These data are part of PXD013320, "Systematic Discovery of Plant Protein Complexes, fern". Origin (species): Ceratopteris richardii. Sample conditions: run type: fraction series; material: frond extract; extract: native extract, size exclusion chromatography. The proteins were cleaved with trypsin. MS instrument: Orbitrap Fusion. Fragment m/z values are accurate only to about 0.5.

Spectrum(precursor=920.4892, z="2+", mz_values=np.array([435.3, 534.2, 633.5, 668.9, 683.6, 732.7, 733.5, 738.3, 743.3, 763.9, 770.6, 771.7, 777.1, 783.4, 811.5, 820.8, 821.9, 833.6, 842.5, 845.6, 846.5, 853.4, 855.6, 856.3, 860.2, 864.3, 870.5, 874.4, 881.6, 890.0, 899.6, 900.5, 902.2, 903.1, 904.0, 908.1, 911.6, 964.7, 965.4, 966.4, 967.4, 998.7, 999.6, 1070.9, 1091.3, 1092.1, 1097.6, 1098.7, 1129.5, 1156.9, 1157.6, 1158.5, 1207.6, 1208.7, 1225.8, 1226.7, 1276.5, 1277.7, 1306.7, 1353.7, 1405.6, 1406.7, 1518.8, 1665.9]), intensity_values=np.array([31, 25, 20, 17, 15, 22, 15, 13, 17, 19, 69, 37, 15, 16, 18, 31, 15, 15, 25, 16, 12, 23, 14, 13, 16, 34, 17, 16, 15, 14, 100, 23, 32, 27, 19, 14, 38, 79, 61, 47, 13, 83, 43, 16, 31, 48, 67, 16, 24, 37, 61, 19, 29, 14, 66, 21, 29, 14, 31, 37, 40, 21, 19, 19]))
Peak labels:
y3: 435.3
y5: 633.5
b7: 743.3
y6: 770.6
y6 13C: 771.7
y13^2: 777.1
y14^2: 820.8
b15^2: 833.6
b8: 842.5
y15^2: 864.3
y7-H2O: 881.6
y7: 899.6
y7 13C: 900.5
precursor-H2O^2: 911.6
y8: 998.7
y8 13C: 999.6
y9: 1097.6
y9 13C: 1098.7
b11: 1207.6
y10: 1225.8
y10 13C: 1226.7
b12: 1306.7
y11: 1353.7
b13: 1405.6
b13 13C: 1406.7
b14: 1518.8
b15: 1665.9
Leading candidate: [+42.0106]-ASSAQQQVVEHVVLFR, 0.99
Mods: acetylation on the N-terminus; Molecular formula: C81H130N24O25; Calculated monoisotopic mass: 1838.9639 Da; Error: -0.0 ppm; Share of listed intensity explained: 52%; Cleavages seen: 14 of 15; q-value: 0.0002; Source protein: Stress-response A/B barrel domain-containing protein (KP509_02G057000, A0A8T2V9R7); Residues: 2-17; Taxon: Ceratopteris richardii; Measured neutral mass: 1838.964 Da; Stretches of unproven order: A4-Q5